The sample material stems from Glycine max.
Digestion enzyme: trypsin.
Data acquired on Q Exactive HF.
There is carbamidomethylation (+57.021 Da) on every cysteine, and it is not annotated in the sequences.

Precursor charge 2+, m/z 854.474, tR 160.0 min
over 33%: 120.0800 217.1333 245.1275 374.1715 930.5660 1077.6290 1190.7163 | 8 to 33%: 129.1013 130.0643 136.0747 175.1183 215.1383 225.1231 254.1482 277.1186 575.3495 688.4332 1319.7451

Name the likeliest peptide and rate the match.
GSPFELFELLTSLVR
Probability correct: 99%
Other possibilities: none found

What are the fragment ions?
120.08 is F immonium | 175.12 is y1 | 215.14 is int. LT | 217.13 is int. PF-CO | 245.13 is int. PF | 277.12 is int. FE | 374.17 is int. PFE | 575.35 is y5 | 688.43 is y6 | 930.57 is y8 | 1077.63 is y9 | 1190.72 is y10 | 1319.75 is y11